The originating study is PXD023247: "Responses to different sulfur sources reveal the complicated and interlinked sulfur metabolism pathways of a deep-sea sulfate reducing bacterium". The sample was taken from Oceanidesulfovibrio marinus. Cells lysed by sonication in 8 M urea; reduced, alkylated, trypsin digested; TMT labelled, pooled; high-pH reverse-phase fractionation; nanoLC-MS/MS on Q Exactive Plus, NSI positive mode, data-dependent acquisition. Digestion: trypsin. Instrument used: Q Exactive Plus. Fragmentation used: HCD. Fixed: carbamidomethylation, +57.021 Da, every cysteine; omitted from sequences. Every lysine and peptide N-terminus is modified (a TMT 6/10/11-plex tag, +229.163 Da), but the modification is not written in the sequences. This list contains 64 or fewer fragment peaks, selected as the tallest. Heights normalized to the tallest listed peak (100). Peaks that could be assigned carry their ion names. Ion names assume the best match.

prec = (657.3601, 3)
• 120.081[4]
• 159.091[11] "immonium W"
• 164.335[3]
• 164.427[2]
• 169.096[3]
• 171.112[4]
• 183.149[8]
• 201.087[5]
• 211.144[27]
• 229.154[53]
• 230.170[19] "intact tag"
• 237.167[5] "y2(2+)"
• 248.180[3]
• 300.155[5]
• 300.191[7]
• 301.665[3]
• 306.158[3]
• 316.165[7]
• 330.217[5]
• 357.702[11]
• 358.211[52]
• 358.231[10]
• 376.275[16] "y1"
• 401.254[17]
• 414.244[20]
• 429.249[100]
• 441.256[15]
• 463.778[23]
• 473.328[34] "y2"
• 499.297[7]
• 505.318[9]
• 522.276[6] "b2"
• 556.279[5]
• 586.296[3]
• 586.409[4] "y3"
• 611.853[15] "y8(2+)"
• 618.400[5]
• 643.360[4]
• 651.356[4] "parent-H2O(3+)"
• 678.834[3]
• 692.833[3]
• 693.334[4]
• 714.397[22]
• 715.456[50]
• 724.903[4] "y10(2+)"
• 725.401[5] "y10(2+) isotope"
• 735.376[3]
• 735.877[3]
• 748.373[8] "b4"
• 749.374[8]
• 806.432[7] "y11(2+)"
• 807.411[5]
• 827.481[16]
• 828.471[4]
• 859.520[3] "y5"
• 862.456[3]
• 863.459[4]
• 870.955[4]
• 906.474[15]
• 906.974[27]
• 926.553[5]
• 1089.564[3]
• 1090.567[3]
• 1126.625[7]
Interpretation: EYPELVESWLPK with a sodium ion in place of a proton (+21.982 Da) (unlocalised)
Posterior probability: 90%